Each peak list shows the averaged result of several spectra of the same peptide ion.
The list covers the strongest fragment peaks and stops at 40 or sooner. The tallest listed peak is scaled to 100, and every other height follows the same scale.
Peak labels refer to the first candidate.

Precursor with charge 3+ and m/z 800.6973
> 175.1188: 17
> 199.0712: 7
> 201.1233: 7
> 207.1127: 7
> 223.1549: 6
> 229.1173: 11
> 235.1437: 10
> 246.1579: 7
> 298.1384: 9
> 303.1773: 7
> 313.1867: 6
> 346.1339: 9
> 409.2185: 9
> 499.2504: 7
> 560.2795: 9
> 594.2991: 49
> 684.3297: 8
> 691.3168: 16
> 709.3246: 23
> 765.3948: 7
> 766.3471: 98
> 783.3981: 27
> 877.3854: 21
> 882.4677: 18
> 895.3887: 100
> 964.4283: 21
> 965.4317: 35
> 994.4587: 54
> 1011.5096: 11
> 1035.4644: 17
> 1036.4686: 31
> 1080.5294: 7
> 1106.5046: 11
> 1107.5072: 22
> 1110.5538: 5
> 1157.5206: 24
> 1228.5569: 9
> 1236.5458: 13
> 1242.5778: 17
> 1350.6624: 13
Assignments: 175.1188 (y1), 201.1233 (int VE-CO), 229.1173 (int VE), 246.1579 (y2), 313.1867 (b3), 409.2185 (y3), 499.2504 (b5), 594.2991 (y5), 684.3297 (b7), 691.3168 (y6-H2O), 709.3246 (y6), 765.3948 (b8-H2O), 766.3471 (y7), 783.3981 (b8), 877.3854 (y8-H2O), 882.4677 (b9), 895.3887 (y8), 994.4587 (y9), 1011.5096 (b10), 1157.5206 (y10), 1228.5569 (y11)
Leading candidate: ALQGEQGVVEC(+58.01)AYVEGDGQYAR
Estimated probability: 99%
Could also be: -
Mods: carboxymethylation on C11
Formula: C101H154N28O38S
Calculated mass: 2399.0700 Da
Intensity explained: 67%
Protein's organism: Escherichia coli
Order not fixed by the main ion series: A1-Q3, G4-E5, Q6-G7, G18-Q19

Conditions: Organism of origin: Escherichia coli. Fragmentation by HCD.